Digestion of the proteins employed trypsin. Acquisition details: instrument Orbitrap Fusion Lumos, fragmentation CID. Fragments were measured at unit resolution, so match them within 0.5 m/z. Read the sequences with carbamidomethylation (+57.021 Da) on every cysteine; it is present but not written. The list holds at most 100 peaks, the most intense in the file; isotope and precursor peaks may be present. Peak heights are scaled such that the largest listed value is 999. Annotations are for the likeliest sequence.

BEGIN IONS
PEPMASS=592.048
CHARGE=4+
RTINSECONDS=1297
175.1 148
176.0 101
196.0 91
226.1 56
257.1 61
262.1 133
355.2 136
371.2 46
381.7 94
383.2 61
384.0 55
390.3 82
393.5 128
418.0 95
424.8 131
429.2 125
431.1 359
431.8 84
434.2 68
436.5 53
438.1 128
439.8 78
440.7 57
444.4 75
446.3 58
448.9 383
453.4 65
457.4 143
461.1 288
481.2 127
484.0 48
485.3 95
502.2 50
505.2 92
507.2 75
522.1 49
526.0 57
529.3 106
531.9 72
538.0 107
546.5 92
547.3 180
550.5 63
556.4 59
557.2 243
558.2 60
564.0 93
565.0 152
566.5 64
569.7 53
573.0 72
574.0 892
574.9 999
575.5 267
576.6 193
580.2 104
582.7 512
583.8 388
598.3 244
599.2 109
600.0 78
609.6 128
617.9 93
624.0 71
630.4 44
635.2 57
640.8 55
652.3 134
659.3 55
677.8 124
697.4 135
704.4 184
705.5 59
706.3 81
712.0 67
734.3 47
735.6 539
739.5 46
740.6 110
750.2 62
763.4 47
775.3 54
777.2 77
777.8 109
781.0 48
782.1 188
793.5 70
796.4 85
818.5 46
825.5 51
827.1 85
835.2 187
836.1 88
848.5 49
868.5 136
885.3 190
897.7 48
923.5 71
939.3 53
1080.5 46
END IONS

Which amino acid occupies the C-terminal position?
Lysine, K.

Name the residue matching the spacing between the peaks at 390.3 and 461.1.
That is a gap of 70.8, so it matches alanine (A) (residue mass 71.0).

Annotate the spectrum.
y2 = 262.1, y3 = 390.3, y4 = 461.1, y5 = 598.3, y6 = 697.4, y7 = 825.5, y8^2 = 448.9, y15^2 = 782.1, y17^3 = 574.0, b6 = 704.4, b13^2 = 677.8, b14^2 = 735.6, b16^2 = 835.2, b16^3 = 557.2, b21^3 = 740.6, y5-H2O = 580.2, b4-NH3 = 529.3, y5 isotope = 599.2, b6 isotope = 705.5

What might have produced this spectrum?
RMEETGVAVRPGADAQVHAQDK
Probability: 99%

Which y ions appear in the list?
y2, y3, y4, y5, y6, y7, y8, y15 and y17.